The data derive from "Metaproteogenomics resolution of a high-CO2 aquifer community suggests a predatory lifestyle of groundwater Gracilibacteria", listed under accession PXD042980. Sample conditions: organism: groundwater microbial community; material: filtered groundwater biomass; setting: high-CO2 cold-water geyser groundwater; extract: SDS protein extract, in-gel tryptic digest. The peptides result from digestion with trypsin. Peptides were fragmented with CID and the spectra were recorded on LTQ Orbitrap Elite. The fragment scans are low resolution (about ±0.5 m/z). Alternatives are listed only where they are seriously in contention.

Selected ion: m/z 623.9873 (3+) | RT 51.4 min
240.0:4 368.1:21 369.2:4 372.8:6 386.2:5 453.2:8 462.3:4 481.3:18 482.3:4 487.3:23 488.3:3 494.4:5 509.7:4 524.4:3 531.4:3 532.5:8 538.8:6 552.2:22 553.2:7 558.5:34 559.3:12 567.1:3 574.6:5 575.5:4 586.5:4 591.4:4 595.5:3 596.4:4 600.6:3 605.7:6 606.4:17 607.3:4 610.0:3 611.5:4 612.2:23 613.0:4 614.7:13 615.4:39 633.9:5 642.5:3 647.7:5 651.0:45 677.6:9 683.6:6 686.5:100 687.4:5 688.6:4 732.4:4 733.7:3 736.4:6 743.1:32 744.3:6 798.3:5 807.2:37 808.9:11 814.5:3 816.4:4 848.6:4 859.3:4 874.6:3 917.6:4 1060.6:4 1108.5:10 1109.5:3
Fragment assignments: y4 487.3, y5 +A 558.5, y7 +DW 859.3, y8++ +K 494.4, y10++ +LE 615.4, y11++ +A 651.0, y12++ +A 686.5, y14++ +QI 807.2, b15++ 848.6, y10-H2O++ 606.4, y12-H2O++ 677.6, b4-H2O 481.3, b5-H2O 552.2, b7-H2O 736.4, b10-H2O 1108.5, b3-H2O or y3-H2O 368.1, y13++ or b13++ 743.1, y4 M+1 488.3, y5 M+1 559.3, b10-H2O M+1 1109.5
Ranked matches:
  QEQIAALEKDWATNPR: near certain
Mods: none | Precursor error: +1.1 ppm | Backbone bonds with an ion: 9 of 15 | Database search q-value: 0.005 | Observed mass: 1868.940 Da | Residues whose order the peaks leave open: Q1-E2, Q3-I4, L7-E8, D10-W11, T13-P15